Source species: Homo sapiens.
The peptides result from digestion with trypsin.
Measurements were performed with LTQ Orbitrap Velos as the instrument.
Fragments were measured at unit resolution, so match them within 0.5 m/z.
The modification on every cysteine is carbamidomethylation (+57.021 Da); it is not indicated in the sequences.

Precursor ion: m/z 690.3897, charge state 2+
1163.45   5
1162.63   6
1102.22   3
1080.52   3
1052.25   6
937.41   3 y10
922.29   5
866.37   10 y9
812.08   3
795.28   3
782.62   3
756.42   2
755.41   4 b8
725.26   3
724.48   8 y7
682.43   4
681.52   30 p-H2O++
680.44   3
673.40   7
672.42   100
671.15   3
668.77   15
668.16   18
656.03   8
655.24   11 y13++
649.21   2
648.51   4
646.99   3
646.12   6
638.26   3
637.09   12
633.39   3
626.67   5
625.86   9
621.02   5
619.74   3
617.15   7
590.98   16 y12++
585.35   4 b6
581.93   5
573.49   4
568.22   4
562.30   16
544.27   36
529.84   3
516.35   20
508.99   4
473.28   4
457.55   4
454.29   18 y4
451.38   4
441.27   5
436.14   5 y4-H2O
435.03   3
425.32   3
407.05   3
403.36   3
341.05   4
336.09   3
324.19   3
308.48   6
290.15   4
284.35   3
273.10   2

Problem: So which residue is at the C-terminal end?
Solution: Lysine [K].

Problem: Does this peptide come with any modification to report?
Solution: Negative.

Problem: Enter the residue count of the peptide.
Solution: 14 residues in total.

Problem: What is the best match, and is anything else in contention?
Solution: AKKDAAAVGNHVAK 0.90

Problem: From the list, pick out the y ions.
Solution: y4, y7, y9, y10, y12 and y13.

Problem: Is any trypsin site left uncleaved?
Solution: 2 (after K2 and K3).

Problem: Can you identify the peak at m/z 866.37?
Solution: At m/z 866.37 the ion is y9, which denotes the last 9 residues (AAVGNHVAK), charge 1+.

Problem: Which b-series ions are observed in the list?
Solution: b6 and b8.